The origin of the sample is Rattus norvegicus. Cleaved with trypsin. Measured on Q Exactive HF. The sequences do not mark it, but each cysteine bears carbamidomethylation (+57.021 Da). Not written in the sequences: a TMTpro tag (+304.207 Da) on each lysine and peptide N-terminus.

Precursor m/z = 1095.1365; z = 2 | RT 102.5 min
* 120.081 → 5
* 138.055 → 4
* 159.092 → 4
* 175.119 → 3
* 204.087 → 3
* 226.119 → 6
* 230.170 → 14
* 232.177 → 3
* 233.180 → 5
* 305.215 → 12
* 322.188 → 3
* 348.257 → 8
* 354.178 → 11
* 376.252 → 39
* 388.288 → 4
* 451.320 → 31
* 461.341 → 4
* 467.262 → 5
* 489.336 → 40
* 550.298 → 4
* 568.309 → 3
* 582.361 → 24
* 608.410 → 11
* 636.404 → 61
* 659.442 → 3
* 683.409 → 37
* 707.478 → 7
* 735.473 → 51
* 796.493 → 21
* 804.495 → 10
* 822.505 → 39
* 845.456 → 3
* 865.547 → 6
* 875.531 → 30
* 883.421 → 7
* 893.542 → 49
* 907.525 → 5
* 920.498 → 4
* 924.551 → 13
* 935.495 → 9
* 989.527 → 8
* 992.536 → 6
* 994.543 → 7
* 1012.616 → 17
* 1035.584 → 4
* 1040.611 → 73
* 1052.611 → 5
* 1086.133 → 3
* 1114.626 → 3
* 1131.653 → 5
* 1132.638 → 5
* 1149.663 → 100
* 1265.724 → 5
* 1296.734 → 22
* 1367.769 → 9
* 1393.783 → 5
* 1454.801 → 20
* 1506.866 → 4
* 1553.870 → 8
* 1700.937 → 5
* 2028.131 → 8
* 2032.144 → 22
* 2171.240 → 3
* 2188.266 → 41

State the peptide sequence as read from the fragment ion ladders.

A precursor at m/z 1095.1365 with charge 2+ means a neutral mass of 2188.258 Da.

y series read C-terminus first; origin at water plus a proton (19.018):
y1 451.320: +432.302 = K(+304.21)
y2 582.361: +131.041 = M
y3 683.409: +101.048 = T
y4 796.493: +113.084 = L/I
y5 924.551: +128.058 = Q
y6 1052.611: +128.060 = Q
y7 1149.663: +97.052 = P
y8 1296.734: +147.071 = F
y9 1367.769: +71.035 = A
y10 1454.801: +87.032 = S
y11 1553.870: +99.069 = V
y12 1700.937: +147.067 = F
From the last y ion to the whole peptide (MH+): 488.33 = a gap that could be A + L/I, after taking off the terminal +304.21

b series, N-terminal residue first, counted from a proton (1.007):
b1 376.252: +375.245 = A with the terminal +304.21
b2 489.336: +113.084 = L/I
b3 636.404: +147.068 = F
b4 735.473: +99.069 = V
b5 822.505: +87.032 = S
b6 893.542: +71.037 = A
b7 1040.611: +147.069 = F
b9 1265.724: +225.113 = a gap that could be P + Q
b10 1393.783: +128.059 = Q
b11 1506.866: +113.083 = L/I
The gap from the last b ion to the whole peptide (MH+, less water) is 664.39, which corresponds to an open gap

Spectrum assigned to ALFVSAFPQQLTMK (calc. 2188.258 Da). Caveat: nothing in these steps tells L from I.

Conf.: 0.99
Peak labels: y1+ (451.32) | y2+ (582.36) | y3+ (683.41) | y4+ (796.49) | y5+ (924.55) | y6+ (1052.61) | y7+ (1149.66) | y8+ (1296.73) | y9+ (1367.77) | y10+ (1454.80) | y11+ (1553.87) | y12+ (1700.94) | b1+ (376.25) | b2+ (489.34) | b3+ (636.40) | b4+ (735.47) | b5+ (822.51) | b6+ (893.54) | b7+ (1040.61) | b9+ (1265.72) | b10+ (1393.78) | b11+ (1506.87) | y6-NH3+ (1035.58) | y7-H2O+ (1131.65) | y7-NH3+ (1132.64) | b5-H2O+ (804.50) | b6-H2O+ (875.53) | a1+ (348.26) | a2+ (461.34) | a3+ (608.41) | a4+ (707.48) | a6+ (865.55) | a7+ (1012.62) | precursor-H2O++ (1086.13) | PQ internal (226.12) | PQQ internal (354.18) | PQQL internal (467.26) | PQQLT internal (568.31) | imm F (120.08) | intact tag (305.22)